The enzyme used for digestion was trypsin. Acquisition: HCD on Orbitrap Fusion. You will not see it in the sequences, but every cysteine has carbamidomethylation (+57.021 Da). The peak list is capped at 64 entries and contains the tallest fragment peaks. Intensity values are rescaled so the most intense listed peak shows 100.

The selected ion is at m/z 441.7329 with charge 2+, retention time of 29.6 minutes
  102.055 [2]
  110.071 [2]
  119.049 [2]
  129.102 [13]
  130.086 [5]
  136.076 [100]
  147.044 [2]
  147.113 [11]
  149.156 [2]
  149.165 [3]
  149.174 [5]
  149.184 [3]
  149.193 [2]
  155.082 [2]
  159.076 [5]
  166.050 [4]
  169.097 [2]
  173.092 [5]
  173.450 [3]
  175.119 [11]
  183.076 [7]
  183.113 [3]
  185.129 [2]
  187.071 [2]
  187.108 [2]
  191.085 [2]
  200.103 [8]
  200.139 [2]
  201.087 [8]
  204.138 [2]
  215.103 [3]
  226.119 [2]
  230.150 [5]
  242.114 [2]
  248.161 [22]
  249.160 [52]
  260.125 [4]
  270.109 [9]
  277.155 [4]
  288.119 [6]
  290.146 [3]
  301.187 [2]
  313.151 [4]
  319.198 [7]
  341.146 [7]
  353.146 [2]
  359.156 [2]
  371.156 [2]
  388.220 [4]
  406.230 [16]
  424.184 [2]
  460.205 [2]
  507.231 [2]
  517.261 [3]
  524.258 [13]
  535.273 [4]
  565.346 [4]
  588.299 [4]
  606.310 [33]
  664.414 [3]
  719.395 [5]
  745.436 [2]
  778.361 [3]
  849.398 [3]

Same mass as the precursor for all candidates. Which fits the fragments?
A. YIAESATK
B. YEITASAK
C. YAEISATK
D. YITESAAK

Candidate A, YIAESATK. Compare the matched b and y ions: 8 for A, 2 for B, 5 for C and 4 for D.

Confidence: 99%
Explained peaks: 136.076 imm Y | 249.160 a2+ | 606.310 y6+ | 248.161 y2+ | 406.230 y4+ | 129.102 y1-H2O+ | 147.113 y1+ | 270.109 internal AES-H2O | 201.087 internal AE | 183.076 internal AE-H2O | 319.198 y3+ | 288.119 internal AES | 159.076 internal SA | 130.086 y1-NH3+ | 230.150 y2-H2O+ | 173.092 internal AT | 719.395 y7+ | 277.155 b2+ | 535.273 y5+ | 588.299 y6-H2O+ | 388.220 y4-H2O+ | 260.125 internal SAT | 517.261 y5-H2O+ | 185.129 internal IA | 359.156 internal AESA | 155.082 internal AT-H2O | 242.114 internal SAT-H2O | 102.055 imm E | 301.187 y3-H2O+